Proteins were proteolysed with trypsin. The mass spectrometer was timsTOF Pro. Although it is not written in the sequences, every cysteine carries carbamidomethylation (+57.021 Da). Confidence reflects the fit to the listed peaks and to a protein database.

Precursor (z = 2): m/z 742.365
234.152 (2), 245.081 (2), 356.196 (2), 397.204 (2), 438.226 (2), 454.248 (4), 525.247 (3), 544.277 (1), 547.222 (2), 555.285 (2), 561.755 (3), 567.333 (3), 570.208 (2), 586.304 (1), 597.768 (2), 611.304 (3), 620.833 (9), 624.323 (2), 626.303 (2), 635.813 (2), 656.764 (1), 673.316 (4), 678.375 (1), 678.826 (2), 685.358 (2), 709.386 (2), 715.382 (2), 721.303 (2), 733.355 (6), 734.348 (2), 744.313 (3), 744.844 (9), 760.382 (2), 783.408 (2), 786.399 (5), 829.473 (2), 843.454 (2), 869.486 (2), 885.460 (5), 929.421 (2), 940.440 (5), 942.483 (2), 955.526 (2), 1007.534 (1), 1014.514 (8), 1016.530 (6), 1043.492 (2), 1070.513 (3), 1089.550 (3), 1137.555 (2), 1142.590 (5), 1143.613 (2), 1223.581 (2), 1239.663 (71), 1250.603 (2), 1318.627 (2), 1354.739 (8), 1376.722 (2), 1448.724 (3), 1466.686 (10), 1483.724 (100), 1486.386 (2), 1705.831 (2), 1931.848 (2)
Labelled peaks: 245.081 is b2, 397.204 is y3, 544.277 is y4, 673.316 is y5, 733.355 is parent-H2O^2, 786.399 is y6, 885.460 is y7, 1014.514 is y8, 1070.513 is b9-NH3, 1142.590 is y9, 1239.663 is y10, 1250.603 is b10, 1483.724 is parent
Match: EDPKEVIEFYSK
Match confidence: 0.99
Mods: none | Monoisotopic mass: 1482.7242 Da | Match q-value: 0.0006 | Measured neutral mass: 1482.715 Da | Order taken from the database: E1-D2, S11-K12